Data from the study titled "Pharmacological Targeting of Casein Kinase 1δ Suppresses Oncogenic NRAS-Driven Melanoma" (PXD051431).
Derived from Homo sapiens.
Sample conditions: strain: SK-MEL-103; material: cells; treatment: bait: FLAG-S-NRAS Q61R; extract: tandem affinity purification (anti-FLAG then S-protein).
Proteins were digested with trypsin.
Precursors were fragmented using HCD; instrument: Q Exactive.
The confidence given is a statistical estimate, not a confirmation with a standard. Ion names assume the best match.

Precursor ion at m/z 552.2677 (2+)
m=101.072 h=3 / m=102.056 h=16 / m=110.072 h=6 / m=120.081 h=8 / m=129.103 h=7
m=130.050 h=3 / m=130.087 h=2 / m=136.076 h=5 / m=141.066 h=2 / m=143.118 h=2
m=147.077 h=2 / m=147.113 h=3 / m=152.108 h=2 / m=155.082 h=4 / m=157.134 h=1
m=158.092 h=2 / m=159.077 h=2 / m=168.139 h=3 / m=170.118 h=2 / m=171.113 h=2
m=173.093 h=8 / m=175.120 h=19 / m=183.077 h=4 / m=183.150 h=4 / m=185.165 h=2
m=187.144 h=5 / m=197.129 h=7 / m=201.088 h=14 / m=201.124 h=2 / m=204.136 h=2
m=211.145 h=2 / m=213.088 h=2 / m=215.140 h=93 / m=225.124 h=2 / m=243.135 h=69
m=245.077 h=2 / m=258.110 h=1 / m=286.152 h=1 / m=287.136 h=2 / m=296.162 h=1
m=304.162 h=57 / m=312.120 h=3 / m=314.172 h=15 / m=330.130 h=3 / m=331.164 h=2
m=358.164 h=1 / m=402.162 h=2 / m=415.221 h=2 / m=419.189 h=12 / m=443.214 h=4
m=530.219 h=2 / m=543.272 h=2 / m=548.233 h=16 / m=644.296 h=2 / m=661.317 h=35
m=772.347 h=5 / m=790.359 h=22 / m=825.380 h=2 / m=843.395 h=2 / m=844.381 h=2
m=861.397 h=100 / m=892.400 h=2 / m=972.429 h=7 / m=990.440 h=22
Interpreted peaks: y1 at 175.120 | y2 at 304.162 | y3 at 419.189 | y4 at 548.233 | y5 at 661.317 | y5^2 at 331.164 | y6 at 790.359 | y7 at 861.397 | y8 at 990.440 | b2 at 243.135 | b3 at 314.172 | b4 at 443.214 | y1-NH3 at 158.092 | y2-H2O at 286.152 | y2-NH3 at 287.136 | y3-NH3 at 402.162 | y4-H2O at 530.219 | y5-NH3 at 644.296 | y6-H2O at 772.347 | y7-H2O at 843.395 | y8-H2O at 972.429 | b2-H2O at 225.124 | b3-H2O at 296.162 | a2 at 215.140 | a4 at 415.221 | internal-EA-CO at 173.093 | internal-EA-H2O at 183.077 | internal-EA at 201.088 | internal-ED at 245.077 | internal-EAE-H2O at 312.120 | internal-EAE at 330.130 | internal-LED at 358.164 | imm. E at 102.056
Best hit: LEAELEDER (0.99)
Calculated mass: 1102.5142 Da | Precursor mass error: +6.0 ppm | Matched intensity: 85% | Bond coverage: 8 of 8 | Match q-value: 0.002 | Measured neutral mass: 1102.521 Da | Cleavage: one end was not made by the enzyme | Residues the ladder does not order: none